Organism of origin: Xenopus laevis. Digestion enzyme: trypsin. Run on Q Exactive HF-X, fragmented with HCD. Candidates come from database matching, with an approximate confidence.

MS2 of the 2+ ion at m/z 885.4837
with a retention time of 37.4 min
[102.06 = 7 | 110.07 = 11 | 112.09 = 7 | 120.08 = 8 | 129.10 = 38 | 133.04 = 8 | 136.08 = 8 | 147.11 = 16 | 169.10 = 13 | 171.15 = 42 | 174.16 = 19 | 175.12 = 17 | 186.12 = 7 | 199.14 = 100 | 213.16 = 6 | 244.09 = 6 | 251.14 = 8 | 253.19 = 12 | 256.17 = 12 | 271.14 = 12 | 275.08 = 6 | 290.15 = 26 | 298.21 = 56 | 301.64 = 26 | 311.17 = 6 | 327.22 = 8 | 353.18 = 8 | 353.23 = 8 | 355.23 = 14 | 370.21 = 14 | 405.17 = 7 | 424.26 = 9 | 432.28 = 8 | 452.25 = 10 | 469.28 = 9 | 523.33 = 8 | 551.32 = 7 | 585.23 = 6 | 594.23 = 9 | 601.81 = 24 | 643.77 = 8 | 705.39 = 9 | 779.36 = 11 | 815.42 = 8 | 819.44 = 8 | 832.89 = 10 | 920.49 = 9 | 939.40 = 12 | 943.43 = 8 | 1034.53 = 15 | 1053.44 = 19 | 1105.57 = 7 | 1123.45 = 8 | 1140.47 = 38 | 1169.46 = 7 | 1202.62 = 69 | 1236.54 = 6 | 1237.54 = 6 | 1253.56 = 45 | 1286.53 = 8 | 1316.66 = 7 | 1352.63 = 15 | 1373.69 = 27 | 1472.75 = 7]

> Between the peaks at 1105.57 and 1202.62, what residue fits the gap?
It works out to 97.05, which fits proline (P) (residue mass 97.05).

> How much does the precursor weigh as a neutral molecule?
Take the m/z, subtract 1.00728, multiply what remains by 2, and you get 1768.953 Da.

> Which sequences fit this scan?
VVVVGNPANTNC[Carbamidomethyl]LTALK
Confidence in the match: firm
Alternatives: none close

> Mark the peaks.
199.14 = b2; 1202.62 = y11; 298.21 = b3; 171.15 = a2; 129.10 = y1-H2O; 1373.69 = y13; 601.81 = y11^2; 147.11 = y1; 1034.53 = y9; 370.21 = int VVGN; 355.23 = int VVVG; 169.10 = int PA; 256.17 = int VVG; 271.14 = int VGN; 920.49 = y8; 705.39 = y6; 133.04 = Imm-C(cam); 819.44 = y7; 432.28 = y4; 551.32 = b6-NH3; 1472.75 = y14; 1316.66 = y12; 1105.57 = y10; 275.08 = int NC[Carbamidomethyl]

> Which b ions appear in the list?
b2 and b3.

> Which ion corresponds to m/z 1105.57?
m/z 1105.57: y10, the last 10 residues (ANTNCLTALK), charge 1+.

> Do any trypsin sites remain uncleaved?
Missed sites: 0.

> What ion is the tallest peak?
The identity of the m/z 199.14 peak is b2: the first 2 residues (VV), charge 1+.